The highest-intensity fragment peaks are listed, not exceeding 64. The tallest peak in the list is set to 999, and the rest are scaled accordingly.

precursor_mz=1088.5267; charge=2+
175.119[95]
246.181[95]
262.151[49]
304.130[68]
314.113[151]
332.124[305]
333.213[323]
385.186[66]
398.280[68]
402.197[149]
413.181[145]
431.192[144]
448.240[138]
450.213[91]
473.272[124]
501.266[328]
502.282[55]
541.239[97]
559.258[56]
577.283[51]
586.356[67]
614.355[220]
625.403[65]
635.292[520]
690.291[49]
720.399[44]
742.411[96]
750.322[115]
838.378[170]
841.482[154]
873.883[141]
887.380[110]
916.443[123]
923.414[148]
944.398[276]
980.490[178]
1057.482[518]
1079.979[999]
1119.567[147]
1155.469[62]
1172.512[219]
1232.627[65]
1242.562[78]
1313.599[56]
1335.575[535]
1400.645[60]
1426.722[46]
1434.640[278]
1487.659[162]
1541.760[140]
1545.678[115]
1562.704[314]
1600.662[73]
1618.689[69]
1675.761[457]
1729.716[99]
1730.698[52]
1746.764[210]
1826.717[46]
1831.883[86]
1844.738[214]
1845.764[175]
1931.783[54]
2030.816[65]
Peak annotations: 175.119: y1+; 262.151: y2+; 450.213: y4+; 635.292: y6+; 750.322: y7+; 887.380: y8+; 944.398: y9+; 1057.482: y10+; 1172.512: y11+; 1335.575: y12+; 1434.640: y13+; 1562.704: y14+; 1831.883: y17+; 916.443: y17++; 980.490: y18++; 402.197: b4+; 501.266: b5+; 614.355: b6+; 742.411: b7+; 841.482: b8+; 1119.567: b10+; 1426.722: b13+; 1541.760: b14+; 1545.678: y14-NH3+; 473.272: a5+; 586.356: a6+
Call: SEKGVIQVYDLGHDGQGMSR, probability 0.99
Mods: none
Molecular formula: C91H146N28O32S
Monoisotopic mass: 2175.0379 Da
Precursor mass error: +0.5 ppm
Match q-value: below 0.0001
Measured neutral mass: 2175.039 Da
Residues whose order the peaks leave open: S1-E2, G15-Q16, G17-M18

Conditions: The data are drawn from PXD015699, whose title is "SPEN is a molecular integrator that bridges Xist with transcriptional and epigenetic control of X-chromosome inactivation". The sample was prepared from Mus musculus. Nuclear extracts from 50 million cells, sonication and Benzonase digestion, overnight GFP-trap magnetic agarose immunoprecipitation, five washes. Experimental condition: material: nuclear extract; extract: GFP-trap immunoprecipitate. Enzyme used for proteolysis: trypsin. Instrument: Q Exactive HF-X; fragmentation: HCD.